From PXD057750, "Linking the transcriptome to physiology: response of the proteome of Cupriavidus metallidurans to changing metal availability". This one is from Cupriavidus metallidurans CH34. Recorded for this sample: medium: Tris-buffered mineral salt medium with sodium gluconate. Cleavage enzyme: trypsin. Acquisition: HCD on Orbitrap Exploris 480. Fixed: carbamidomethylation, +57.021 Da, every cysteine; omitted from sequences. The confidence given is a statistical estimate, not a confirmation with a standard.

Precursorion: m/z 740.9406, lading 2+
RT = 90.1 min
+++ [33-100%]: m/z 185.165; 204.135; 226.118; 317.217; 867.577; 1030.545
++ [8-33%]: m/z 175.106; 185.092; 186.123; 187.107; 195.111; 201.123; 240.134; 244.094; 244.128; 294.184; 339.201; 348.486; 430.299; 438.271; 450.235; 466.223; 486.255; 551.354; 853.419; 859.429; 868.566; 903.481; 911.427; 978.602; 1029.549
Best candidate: IDKEQPQLVILGK
Confidence: strong, 90%
Not ruled out: -
Modifications: none
Molecular formula: C67H117N17O20
Explained intensity: 48%
From protein: Electron transfer flavoprotein subunit beta (etfB, Q1LQF3)
Protein positions: 123-135
Precursor neutral mass: 1479.867 Da
Residues whose order the peaks leave open: I1-E4, P6-V9, G12-K13
Explained peaks:
m/z 186.123: y2-H2O+
m/z 187.107: y2-NH3+
m/z 201.123: a2+
m/z 204.135: y2+
m/z 317.217: y3+
m/z 339.201: b3-H2O+
m/z 430.299: y4+
m/z 438.271: PQLV internal
m/z 486.255: b4+
m/z 551.354: PQLVI internal
m/z 867.577: y8+
m/z 978.602: y9-NH3+